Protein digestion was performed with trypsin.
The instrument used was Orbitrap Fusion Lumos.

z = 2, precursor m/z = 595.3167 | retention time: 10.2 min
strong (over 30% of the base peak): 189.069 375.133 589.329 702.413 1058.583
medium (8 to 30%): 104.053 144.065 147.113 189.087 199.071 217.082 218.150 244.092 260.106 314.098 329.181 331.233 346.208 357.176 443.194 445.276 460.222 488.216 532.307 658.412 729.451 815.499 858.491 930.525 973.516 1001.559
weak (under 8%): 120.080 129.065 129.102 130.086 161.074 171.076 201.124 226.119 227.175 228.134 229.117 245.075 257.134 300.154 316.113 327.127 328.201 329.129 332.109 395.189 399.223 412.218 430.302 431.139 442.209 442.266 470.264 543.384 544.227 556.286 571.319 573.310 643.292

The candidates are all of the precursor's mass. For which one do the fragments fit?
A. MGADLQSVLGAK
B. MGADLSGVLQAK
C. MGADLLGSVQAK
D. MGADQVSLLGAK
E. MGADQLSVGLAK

Final answer: C, MGADLLGSVQAK.

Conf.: 99%
Peak identities: 104.05: M immonium; 129.07: GA internal; 129.10: y1-18; 130.09: y1-17; 147.11: y1; 161.07: a2; 189.07: b2; 201.12: y2-17; 218.15: y2; 227.18: LL internal; 228.13: VQ internal; 229.12: DL internal; 244.09: GAD internal; 260.11: b3; 300.15: ADL internal; 329.18: y3-17; 346.21: y3; 357.18: GADL internal; 375.13: b4; 399.22: DLLG internal; 445.28: y4; 460.22: a5; 488.22: b5; 532.31: y5; 571.32: y6-18; 589.33: y6; 702.41: y7; 815.50: y8; 930.53: y9; 1001.56: y10; 1058.58: y11